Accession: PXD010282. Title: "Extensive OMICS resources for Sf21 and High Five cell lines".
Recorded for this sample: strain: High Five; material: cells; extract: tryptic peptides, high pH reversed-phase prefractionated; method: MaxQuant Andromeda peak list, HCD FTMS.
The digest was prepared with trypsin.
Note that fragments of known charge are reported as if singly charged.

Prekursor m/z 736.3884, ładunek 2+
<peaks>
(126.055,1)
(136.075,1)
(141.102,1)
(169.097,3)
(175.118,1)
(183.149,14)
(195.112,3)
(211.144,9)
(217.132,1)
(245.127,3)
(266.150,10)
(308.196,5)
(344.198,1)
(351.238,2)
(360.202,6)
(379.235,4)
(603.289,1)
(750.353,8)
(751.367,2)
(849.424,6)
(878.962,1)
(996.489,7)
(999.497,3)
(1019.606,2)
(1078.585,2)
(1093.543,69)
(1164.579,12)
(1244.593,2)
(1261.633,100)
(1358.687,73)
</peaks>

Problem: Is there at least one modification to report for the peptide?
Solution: Negative.

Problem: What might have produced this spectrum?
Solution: LPPAPFVFQDNAR
P(correct): 99%

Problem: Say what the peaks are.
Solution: 141.10 -> int(PA-CO); 169.10 -> int(PA); 175.12 -> y1; 183.15 -> a2; 195.11 -> int(PP); 211.14 -> b2; 217.13 -> int(PF-CO); 245.13 -> int(PF); 266.15 -> int(PPA); 308.20 -> b3; 344.20 -> int(PFV); 351.24 -> a4; 360.20 -> y3; 379.24 -> b4; 603.29 -> y5; 750.35 -> y6; 849.42 -> y7; 996.49 -> y8; 1093.54 -> y9; 1164.58 -> y10; 1261.63 -> y11; 1358.69 -> y12

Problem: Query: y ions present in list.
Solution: y1, y3, y5, y6, y7, y8, y9, y10, y11 and y12.

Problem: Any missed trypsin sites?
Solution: No, none.

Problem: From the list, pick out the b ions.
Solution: b2, b3 and b4.

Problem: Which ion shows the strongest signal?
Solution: The ion at m/z 1261.633 is y11, corresponding to the last 11 residues (PAPFVFQDNAR), charge 1+.